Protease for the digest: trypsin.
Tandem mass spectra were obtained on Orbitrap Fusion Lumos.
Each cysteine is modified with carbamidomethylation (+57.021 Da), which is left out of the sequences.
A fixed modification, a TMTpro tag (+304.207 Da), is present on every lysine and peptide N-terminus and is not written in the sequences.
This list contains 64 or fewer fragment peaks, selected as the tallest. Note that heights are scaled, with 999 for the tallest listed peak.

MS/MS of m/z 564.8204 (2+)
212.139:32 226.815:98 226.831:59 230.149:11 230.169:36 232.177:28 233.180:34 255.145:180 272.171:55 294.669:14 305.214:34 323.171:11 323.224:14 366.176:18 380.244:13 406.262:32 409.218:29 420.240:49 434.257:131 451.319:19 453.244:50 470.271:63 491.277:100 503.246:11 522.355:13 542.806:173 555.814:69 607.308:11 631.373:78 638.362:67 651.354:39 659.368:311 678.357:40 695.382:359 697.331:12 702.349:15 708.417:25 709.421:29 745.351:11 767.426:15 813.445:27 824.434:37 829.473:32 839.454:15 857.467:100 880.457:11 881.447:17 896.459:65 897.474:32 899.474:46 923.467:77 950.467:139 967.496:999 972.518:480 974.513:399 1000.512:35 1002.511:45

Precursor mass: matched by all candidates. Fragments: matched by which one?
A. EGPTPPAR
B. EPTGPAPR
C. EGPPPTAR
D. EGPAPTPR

Select D (EGPAPTPR). Matching b and y ions: 4 for A, 4 for B, 4 for C and 8 for D.

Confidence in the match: firm
Fragment matches:
y7	695.38
b4	659.37
y2-NH3	255.15
b1	434.26
b2	491.28
b6	857.47
a4	631.37
precursor-H2O(2+)	555.81
y6	638.36
y4	470.27
y2	272.17
y4-NH3	453.24
y7-NH3	678.36
intact tag	305.21
a1	406.26
a6	829.47
b6-H2O	839.45
GPAP internal	323.17